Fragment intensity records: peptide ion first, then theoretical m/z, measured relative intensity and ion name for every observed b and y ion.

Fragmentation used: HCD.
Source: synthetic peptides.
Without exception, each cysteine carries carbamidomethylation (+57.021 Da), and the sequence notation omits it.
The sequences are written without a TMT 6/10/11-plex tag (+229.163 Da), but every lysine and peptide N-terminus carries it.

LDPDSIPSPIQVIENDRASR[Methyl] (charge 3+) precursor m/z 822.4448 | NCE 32
189.135  12.0 [y1], 252.156  43.0 [y4++], 276.167  1.0 [y2], 309.670  5.0 [y5++], 343.254  16.0 [b1],
347.204  3.0 [y3], 366.691  12.0 [y6++], 458.281  100.0 [b2], 487.754  2.0 [y8++], 503.305  6.0 [y4],
537.289  1.0 [y9++], 601.318  3.0 [y10++], 618.332  1.0 [y5], 670.361  18.0 [b4], 706.386  5.0 [y12++],
732.375  2.0 [y6], 749.902  1.0 [y13++], 757.393  11.0 [b5], 798.429  27.0 [y14++], 854.971  4.0 [y15++],
861.417  2.0 [y7], 870.477  25.0 [b6], 898.487  37.0 [y16++], 956.000  2.0 [y17++], 974.501  2.0 [y8],
1004.527  67.0 [y18++], 1054.562  7.0 [b8], 1060.065  1.0 [b17++], 1062.040  6.0 [y19++], 1139.100  3.0 [b19++],
1264.699  2.0 [b10], 1963.022  1.0 [b16]

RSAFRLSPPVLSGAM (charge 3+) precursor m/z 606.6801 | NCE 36
150.058  81.0 [y1], 221.095  24.0 [y2], 278.117  4.0 [y3], 365.149  4.0 [y4], 386.271  5.0 [b1],
424.259  4.0 [b5++], 480.801  3.0 [b6++], 524.317  4.0 [b7++], 564.316  2.0 [y11++], 621.369  10.0 [b9++],
670.904  100.0 [b10++], 727.446  35.0 [b11++], 770.962  17.0 [b12++], 799.472  79.0 [b13++], 834.991  20.0 [b14++]

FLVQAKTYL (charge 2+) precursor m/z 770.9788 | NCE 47
377.239  100.0 [b1], 490.323  66.0 [b2], 573.376  2.0 [b6++], 589.391  30.0 [b3], 717.450  21.0 [b4],
753.471  5.0 [y4], 788.487  6.0 [b5], 824.508  4.0 [y5], 952.567  2.0 [y6], 1051.635  2.0 [y7]

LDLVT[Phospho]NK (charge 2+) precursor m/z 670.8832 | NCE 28
343.254  35.0 [b1], 376.276  29.0 [y1], 458.281  96.0 [b2], 490.319  100.0 [y2], 571.365  28.0 [b3],
770.401  3.0 [y4], 851.448  2.0 [b5], 883.485  16.0 [y5], 998.512  6.0 [y6]

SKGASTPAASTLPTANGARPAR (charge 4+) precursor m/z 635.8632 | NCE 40
175.119  59.0 [y1], 314.188  7.0 [y6++], 317.202  4.0 [b1], 337.734  5.0 [b2++], 343.209  28.0 [y3],
366.244  7.0 [b3++], 401.763  25.0 [b4++], 406.728  5.0 [y8++], 445.279  34.0 [b5++], 495.803  100.0 [b6++],
505.778  71.0 [y10++], 544.329  8.0 [b7++], 562.320  17.0 [y11++], 579.848  99.0 [b8++], 612.844  11.0 [y12++],
615.366  63.0 [b9++], 656.360  28.0 [y13++], 658.882  36.0 [b10++], 691.879  30.0 [y14++], 709.406  19.0 [b11++],
727.397  28.0 [y15++], 733.415  8.0 [b19+++], 741.411  7.0 [y7], 775.924  49.0 [y16++], 789.445  14.0 [b21+++],
802.519  9.0 [b4], 869.963  7.0 [y18++], 889.551  7.0 [b5], 913.496  12.0 [y9], 933.993  6.0 [y20++],
990.598  16.0 [b6], 1010.549  49.0 [y10]

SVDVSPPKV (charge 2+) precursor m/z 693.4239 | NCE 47
317.202  44.0 [b1], 416.271  19.0 [b2], 475.344  9.0 [y2], 531.298  100.0 [b3], 572.397  30.0 [y3],
630.366  14.0 [b4], 669.450  27.0 [y4], 717.398  10.0 [b5], 756.482  6.0 [y5], 814.451  1.0 [b6]

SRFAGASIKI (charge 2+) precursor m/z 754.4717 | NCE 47
317.202  81.1 [b1], 453.753  10.3 [b7++], 473.303  100.0 [b2], 489.360  100.0 [y2], 602.444  32.8 [y3],
620.372  24.1 [b3], 688.924  17.2 [b9++], 691.409  12.1 [b4], 748.430  24.1 [b5], 817.534  24.1 [y6],
819.467  22.4 [b6], 906.500  20.7 [b7], 1019.584  36.2 [b8], 1035.640  17.2 [y8]

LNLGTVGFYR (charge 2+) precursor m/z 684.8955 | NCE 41
175.119  100.0 [y1], 338.182  14.0 [y2], 343.254  59.0 [b1], 457.297  77.0 [b2], 485.251  7.0 [y3],
542.272  21.0 [y4], 570.381  26.0 [b3], 627.403  46.0 [b4], 641.341  14.0 [y5], 728.450  76.0 [b5],
742.388  8.0 [y6], 799.410  26.0 [y7], 827.519  21.0 [b6], 884.540  62.0 [b7], 912.494  19.0 [y8],
1026.537  43.0 [y9], 1031.609  10.0 [b8]

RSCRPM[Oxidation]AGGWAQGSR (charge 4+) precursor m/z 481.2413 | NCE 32
175.119  21.6 [y1], 224.119  5.4 [y4++], 259.638  5.4 [y5++], 262.151  8.1 [y2], 319.172  94.6 [y3],
387.865  2.7 [b8+++], 395.221  5.4 [b4++], 406.873  5.4 [b9+++], 447.231  100.0 [y4], 468.899  24.3 [b10+++],
492.578  13.5 [b11+++], 518.268  64.8 [y5], 535.264  8.1 [b12+++], 609.805  29.7 [b9++], 702.845  48.7 [b10++],
704.347  5.4 [y6], 738.364  35.1 [b11++], 761.369  2.7 [y7], 818.390  5.4 [y8], 889.427  5.4 [y9]